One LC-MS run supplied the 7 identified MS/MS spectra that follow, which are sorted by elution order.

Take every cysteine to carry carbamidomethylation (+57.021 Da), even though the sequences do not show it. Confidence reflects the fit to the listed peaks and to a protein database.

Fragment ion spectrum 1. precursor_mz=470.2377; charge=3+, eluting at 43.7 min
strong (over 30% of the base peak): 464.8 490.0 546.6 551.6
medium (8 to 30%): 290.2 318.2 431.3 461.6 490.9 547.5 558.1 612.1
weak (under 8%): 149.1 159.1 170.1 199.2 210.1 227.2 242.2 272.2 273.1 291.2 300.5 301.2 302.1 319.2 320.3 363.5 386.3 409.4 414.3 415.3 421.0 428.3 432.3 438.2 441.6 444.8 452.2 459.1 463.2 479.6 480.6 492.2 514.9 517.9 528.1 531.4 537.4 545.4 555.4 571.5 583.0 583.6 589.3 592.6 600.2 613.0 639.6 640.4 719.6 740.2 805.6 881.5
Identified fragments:
y8++	490.0
y9++ +I	546.6
y10++ +M	612.1
b2 +WM	318.2
b3 +I	431.3
a2	290.2
b3 iso1	432.3
Likeliest peptide: WMIPPLAHQCR
P(correct): 0.99
Theoretical neutral mass: 1407.6904 Da

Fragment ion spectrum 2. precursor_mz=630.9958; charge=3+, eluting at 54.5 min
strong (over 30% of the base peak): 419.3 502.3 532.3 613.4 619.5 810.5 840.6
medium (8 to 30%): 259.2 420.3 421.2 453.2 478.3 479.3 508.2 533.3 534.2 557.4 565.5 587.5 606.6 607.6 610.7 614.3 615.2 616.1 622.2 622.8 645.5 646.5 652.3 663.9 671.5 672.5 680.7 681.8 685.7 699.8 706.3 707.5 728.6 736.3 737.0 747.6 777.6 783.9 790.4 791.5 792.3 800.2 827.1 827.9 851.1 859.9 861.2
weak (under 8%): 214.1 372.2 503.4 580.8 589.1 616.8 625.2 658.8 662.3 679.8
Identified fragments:
y3 +PFR	419.3
y4 +L	532.3
y5 +L	645.5
y13++	707.5
y16++ +FTG	859.9
b4	421.2
b5 +G	478.3
b14++	680.7
b15++ +L	737.0
parent-H2O+++	625.2
y3 iso1	420.3
y4 iso1	533.3
y5 iso1	646.5
Likeliest peptide: ATFTGVSDHAGTTLLPFR
P(correct): 0.90
Theoretical neutral mass: 1889.9636 Da | Protein: Allantoate amidohydrolase (H641_04856, U1GFG6)

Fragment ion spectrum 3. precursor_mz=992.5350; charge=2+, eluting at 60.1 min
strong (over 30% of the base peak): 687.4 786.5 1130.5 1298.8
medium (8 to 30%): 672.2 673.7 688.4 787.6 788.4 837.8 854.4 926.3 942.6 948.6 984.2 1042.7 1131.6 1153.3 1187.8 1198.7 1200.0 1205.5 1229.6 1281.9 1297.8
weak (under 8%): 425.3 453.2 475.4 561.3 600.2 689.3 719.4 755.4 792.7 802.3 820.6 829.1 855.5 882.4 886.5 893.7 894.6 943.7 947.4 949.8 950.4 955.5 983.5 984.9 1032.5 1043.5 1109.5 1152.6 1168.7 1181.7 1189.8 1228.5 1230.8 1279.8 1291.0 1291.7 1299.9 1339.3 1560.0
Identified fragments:
y5	475.4
y7 +PD	687.4
y8 +V	786.5
y10 +GV	942.6
y12 +GM	1130.5
y13 +V	1229.6
y18++	886.5
b4	425.3
b7 +SNE	755.4
b8 +V	854.4
b10 +GM	1042.7
b12 +GV	1198.7
b13 +V	1297.8
b9-H2O	893.7
b12-NH3	1181.7
b13-H2O	1279.8
y7 iso1	688.4
y8 iso1	787.6
y10 iso1	943.7
y12 iso1	1131.6
Likeliest peptide: VILVSNEVGMGVVPDTAAGR
P(correct): 0.90
Theoretical neutral mass: 1983.0459 Da | Protein: Adenosylcobinamide kinase (H641_08902, U1GAF5)

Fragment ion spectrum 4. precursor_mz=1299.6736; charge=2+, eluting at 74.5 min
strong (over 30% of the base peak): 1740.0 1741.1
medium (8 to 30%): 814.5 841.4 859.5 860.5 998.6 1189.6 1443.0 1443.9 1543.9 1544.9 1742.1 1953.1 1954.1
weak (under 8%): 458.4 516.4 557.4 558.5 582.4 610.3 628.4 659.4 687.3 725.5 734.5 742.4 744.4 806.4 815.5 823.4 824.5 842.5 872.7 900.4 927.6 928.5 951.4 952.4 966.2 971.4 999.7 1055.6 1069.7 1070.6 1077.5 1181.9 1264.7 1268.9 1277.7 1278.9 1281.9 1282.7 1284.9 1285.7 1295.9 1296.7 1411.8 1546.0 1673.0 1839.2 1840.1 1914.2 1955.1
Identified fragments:
y4	458.4
y5 +V	557.4
y8 +GAE	814.5
y9 +L	927.6
y10 +A	998.6
y11 +A	1069.7
y13 +PE	1295.9
y14 +F	1443.0
y15 +T	1543.9
y17 +PV	1740.0
y18 +V	1839.2
y19 +N	1953.1
b9	859.5
b11 +PV	1055.6
y13-H2O	1277.7
b7-H2O	628.4
b8-H2O	742.4
b9-H2O	841.4
b13-H2O	1285.7
y8 iso1	815.5
b9 iso1	860.5
y10 iso1	999.7
y13-H2O iso1	1278.9
y14 iso1	1443.9
y18 iso1	1840.1
y19 iso1	1954.1
Likeliest peptide: DGSSVTVNVPVTFPEAALGAEVSVPR
P(correct): 0.99
Theoretical neutral mass: 2597.3337 Da | Protein: Chaperone protein DnaJ (dnaJ, U1FBP9)

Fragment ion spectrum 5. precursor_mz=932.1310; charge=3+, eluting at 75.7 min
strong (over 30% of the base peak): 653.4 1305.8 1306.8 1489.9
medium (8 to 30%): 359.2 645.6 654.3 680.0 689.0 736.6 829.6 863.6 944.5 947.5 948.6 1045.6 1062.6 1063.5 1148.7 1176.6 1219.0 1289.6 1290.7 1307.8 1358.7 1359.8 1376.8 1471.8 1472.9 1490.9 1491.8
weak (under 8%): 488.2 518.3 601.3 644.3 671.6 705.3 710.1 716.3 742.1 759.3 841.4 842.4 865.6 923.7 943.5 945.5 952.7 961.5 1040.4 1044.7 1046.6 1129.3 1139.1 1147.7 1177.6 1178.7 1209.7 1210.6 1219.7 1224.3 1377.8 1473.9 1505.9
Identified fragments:
y3 +DPK	359.2
y4 +E	488.2
y5 +I	601.3
y6 +D	716.3
y7 +L	829.6
y8 +D	944.5
y9 +T	1045.6
y11 +PY	1305.8
y11++	653.4
y12++ +L	710.1
y13 +S	1505.9
y20++	1139.1
y22++ +GI	1224.3
b5	518.3
b9	961.5
b10 +T	1062.6
b11 +N	1176.6
b12 +L	1289.6
b12++	645.6
b13 +S	1376.8
b13++	689.0
b14 +L	1489.9
b22++	1219.0
b9-H2O	943.5
b10-H2O	1044.7
b13-H2O	1358.7
b13-H2O++	680.0
b14-H2O	1471.8
b14-H2O++	736.6
b22-H2O++	1209.7
a11	1148.7
y8 iso1	945.5
y9 iso1	1046.6
b10 iso1	1063.5
b11 iso1	1177.6
b12 iso1	1290.7
y11 iso1	1306.8
b13 iso1	1377.8
b14-H2O iso1	1472.9
b14 iso1	1490.9
Likeliest peptide: FTVGINDDVTNLSLPYTDLDIEDPK
P(correct): 0.99
Theoretical neutral mass: 2793.3596 Da

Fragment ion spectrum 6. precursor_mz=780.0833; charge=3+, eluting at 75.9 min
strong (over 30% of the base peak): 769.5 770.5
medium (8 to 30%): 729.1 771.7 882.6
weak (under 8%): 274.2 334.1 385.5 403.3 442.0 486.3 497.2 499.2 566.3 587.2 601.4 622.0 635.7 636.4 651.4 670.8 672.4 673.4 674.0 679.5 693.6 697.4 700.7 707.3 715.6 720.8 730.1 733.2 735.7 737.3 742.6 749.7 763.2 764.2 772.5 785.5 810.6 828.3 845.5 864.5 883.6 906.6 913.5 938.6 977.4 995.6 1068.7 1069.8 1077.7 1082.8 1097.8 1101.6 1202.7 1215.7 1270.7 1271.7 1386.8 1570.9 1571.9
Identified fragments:
y14	1570.9
y20++	1077.7
b10	938.6
b15++	735.7
y20-H2O++	1068.7
b7-H2O	693.6
y14 iso1	1571.9
Likeliest peptide: LADALRAGGLDITTTAFFDTIR
P(correct): 0.90
Theoretical neutral mass: 2337.2329 Da | Protein: glycine dehydrogenase (aminomethyl-transferring) (H641_06463, U1GH55)

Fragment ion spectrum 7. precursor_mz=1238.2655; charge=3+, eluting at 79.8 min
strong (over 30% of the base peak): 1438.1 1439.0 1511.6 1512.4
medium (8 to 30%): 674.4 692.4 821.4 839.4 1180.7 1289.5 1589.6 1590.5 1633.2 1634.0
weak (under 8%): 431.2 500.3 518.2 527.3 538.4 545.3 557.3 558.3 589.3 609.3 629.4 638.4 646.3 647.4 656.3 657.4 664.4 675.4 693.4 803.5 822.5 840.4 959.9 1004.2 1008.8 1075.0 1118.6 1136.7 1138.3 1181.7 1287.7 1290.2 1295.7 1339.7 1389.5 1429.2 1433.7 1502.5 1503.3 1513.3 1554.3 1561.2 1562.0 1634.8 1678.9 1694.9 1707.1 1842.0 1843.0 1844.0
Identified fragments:
y5	589.3
y10	1180.7
y11 +D	1295.7
y14 +FVH	1678.9
y18++	1004.2
y20++ +AA	1075.0
y24++	1289.5
y26++ +TV	1389.5
y27++ +P	1438.1
y28++ +F	1511.6
y30++ +GV	1589.6
y31++ +S	1633.2
y32+++ +F	1138.3
b7	692.4
b8 +F	839.4
b11 +PTV	1136.7
b4-H2O	431.2
b5-H2O	518.2
b7-H2O	674.4
b8-H2O	821.4
b11-H2O	1118.6
b7-H2O iso1	675.4
b7 iso1	693.4
b8-H2O iso1	822.5
b8 iso1	840.4
y10 iso1	1181.7
Likeliest peptide: ETAFSGVFPTVADLEAAGATVFVHDPMFTDEELAK
P(correct): 0.90
Theoretical neutral mass: 3711.7654 Da | Protein: Nucleotide sugar dehydrogenase (H641_03702, U1GK67)

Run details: Organism(s): Cutibacterium granulosum DSM 20700. Peptides were produced with trypsin as the protease. The mass spectrometer used was Orbitrap Fusion Lumos, with CID as the fragmentation method. Fragment tolerance: 0.5 m/z.